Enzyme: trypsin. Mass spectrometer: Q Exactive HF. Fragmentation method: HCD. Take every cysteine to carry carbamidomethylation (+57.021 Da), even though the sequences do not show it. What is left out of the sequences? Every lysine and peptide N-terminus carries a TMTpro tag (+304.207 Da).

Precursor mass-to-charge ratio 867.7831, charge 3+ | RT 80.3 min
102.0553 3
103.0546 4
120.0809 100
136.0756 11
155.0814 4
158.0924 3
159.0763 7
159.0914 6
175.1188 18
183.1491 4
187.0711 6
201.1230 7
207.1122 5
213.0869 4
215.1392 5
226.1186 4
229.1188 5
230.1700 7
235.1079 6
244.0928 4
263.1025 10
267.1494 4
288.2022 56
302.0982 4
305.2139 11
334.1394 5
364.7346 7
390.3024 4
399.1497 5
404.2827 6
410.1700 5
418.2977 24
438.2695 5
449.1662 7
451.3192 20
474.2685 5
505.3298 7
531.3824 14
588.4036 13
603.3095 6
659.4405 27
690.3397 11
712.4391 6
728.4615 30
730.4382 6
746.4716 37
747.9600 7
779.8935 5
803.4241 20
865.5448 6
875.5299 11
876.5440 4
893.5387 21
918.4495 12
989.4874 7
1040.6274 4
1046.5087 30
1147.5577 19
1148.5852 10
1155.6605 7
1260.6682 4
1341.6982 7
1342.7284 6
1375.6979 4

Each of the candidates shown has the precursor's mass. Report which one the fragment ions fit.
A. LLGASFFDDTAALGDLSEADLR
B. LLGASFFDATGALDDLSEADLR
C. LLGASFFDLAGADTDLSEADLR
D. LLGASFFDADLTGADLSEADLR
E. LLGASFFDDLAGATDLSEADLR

(D)
Tally of matched b and y ions: 14 for A, 14 for B, 14 for C, 17 for D and 15 for E.

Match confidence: 99%
Identified fragments: y1 (175.1188) | y2 (288.2022) | y4 (474.2685) | y5 (603.3095) | y6 (690.3397) | y7 (803.4241) | y8 (918.4495) | y9 (989.4874) | y10 (1046.5087) | y11 (1147.5577) | b1 (418.2977) | b2 (531.3824) | b3 (588.4036) | b4 (659.4405) | b5 (746.4716) | b6 (893.5387) | b10 (1341.6982) | y1-NH3 (158.0924) | b5-H2O (728.4615) | b6-H2O (875.5299) | a1 (390.3024) | a6 (865.5448) | internal AS (159.0763) | internal DA (187.0711) | internal LS (201.1230) | internal SF-CO (207.1122) | internal LT (215.1392) | internal DL (229.1188) | internal SF (235.1079) | internal GAD (244.0928) | internal FD (263.1025) | internal DAD (302.0982) | internal FDA (334.1394) | internal FFD (410.1700) | internal FDAD (449.1662) | immonium E (102.0553) | immonium F (120.0809) | whole tag (305.2139)